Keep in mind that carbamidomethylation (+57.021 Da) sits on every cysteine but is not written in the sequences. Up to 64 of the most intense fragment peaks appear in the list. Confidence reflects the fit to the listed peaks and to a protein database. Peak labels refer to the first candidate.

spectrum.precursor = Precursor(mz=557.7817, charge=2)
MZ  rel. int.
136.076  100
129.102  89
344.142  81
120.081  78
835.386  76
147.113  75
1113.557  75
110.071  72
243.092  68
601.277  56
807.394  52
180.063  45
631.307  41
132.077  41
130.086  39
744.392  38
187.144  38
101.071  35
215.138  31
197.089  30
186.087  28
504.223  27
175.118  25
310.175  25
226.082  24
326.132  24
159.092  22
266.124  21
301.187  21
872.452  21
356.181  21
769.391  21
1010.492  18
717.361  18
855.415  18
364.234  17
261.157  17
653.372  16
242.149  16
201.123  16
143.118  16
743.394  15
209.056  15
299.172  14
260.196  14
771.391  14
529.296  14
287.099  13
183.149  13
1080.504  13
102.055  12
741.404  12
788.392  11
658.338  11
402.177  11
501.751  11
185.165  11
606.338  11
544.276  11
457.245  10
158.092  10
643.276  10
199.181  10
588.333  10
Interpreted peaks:
147.113 → y(1)
310.175 → y(2)
457.245 → y(3)
544.276 → y(4)
631.307 → y(5)
744.392 → y(6)
872.452 → y(7)
129.102 → y(1)-18
130.086 → y(1)-17
226.082 → b(2)-17
101.071 → Imm-Q
120.081 → Imm-F
136.076 → Imm-Y
Match: NQQLSSFYK
Certainty: firm
Elemental formula: C50H75N13O16; Calculated mass: 1113.5455 Da; Mass error: +3.0 ppm; Cleavages seen: 7 of 8; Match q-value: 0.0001; Protein: ATP-dependent RNA helicase DDX42 (ddx42, F1QSB8); Position in protein: 51-59; Organism: Danio rerio; Observed mass: 1113.549 Da; Residues whose order the peaks leave open: N1-Q2

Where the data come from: Source species: Danio rerio. Sample details: material: larval heads. The sample was digested using trypsin. The instrument in this experiment was Q Exactive. Fragment peaks have been charge-reduced to 1+ wherever their charge could be determined.